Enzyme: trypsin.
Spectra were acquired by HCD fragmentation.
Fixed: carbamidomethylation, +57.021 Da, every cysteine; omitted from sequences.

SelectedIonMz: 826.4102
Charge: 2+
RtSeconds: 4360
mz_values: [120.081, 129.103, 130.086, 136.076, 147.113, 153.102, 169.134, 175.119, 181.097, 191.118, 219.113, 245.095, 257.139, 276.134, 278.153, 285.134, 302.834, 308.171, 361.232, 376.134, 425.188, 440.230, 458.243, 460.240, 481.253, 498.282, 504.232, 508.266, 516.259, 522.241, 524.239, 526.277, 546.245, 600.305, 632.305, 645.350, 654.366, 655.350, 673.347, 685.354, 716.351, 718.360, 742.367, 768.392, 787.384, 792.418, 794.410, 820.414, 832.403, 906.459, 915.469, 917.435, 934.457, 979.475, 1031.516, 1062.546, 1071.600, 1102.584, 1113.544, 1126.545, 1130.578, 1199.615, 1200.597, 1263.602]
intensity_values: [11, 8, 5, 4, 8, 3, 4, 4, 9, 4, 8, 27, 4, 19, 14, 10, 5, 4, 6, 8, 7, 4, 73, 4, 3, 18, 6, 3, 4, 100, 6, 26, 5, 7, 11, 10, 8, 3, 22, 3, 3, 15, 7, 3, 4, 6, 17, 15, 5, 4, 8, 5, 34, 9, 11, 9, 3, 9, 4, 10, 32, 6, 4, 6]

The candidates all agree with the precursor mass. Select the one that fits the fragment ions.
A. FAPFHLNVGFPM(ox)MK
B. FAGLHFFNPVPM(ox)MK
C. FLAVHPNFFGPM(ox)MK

Candidate B: FAGLHFFNPVPM(ox)MK. Matched ions (b and y): 7 for A, 19 for B and 5 for C.

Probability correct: 90%
Could also be: FAGLHFFNPVPMM(ox)K 10%
Explained peaks for the first candidate: 120.081 (Imm-F) | 129.103 (y1-H2O) | 130.086 (y1-NH3) | 147.113 (y1) | 191.118 (a2) | 219.113 (b2) | 245.095 (internal-PM(ox)) | 257.139 (internal-HF-CO) | 276.134 (b3) | 278.153 (y2) | 285.134 (internal-HF) | 308.171 (internal-GLH) | 376.134 (internal-PM(ox)M) | 425.188 (y3) | 458.243 (y4-CH4SO) | 498.282 (a5) | 504.232 (y4-H2O) | 508.266 (b5-H2O) | 516.259 (b9(2+)) | 522.241 (y4) | 526.277 (b5) | 546.245 (internal-HFFN) | 600.305 (y10-CH4SO(2+)) | 632.305 (y10(2+)) | 645.350 (a6) | 654.366 (y6-CH4SO) | 673.347 (b6) | 718.360 (y6) | 792.418 (a7) | 794.410 (precursor-CH4SO(2+)) | 820.414 (b7) | 832.403 (y7) | 906.459 (a8) | 917.435 (b8-NH3) | 934.457 (b8) | 979.475 (y8) | 1031.516 (b9) | 1062.546 (y9-CH4SO) | 1102.584 (a10) | 1113.544 (b10-NH3) | 1126.545 (y9) | 1130.578 (b10) | 1263.602 (y10)